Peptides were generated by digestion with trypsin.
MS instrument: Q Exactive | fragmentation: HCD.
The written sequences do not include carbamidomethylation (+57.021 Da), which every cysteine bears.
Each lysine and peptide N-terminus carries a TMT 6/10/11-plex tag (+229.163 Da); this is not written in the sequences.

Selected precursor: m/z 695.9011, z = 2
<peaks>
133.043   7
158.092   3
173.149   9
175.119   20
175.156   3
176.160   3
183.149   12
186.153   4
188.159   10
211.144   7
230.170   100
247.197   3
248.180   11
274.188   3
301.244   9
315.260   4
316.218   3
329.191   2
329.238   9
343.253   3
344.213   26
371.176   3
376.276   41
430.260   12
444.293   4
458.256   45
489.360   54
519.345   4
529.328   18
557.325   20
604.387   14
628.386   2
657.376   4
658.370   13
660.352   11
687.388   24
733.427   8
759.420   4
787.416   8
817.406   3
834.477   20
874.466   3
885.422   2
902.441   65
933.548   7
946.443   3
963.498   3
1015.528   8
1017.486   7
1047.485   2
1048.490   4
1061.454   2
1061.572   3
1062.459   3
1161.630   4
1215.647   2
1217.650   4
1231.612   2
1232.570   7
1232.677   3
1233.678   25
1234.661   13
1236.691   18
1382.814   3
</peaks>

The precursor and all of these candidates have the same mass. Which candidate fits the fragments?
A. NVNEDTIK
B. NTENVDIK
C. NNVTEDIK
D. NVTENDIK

Candidate C. The b and y ions that match come to 7 for A, 7 for B, 13 for C and 7 for D.

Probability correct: 0.99
Peaks accounted for: 230.170 -> whole tag, 316.218 -> a(1), 344.213 -> b(1), 376.276 -> y(1), 430.260 -> a(2), 458.256 -> b(2), 489.360 -> y(2), 529.328 -> a(3), 557.325 -> b(3), 604.387 -> y(3), 658.370 -> b(4), 687.388 -> prec-NH3 2+, 733.427 -> y(4), 759.420 -> a(5), 787.416 -> b(5), 834.477 -> y(5), 885.422 -> b(6)-NH3, 902.441 -> b(6), 933.548 -> y(6), 1015.528 -> b(7)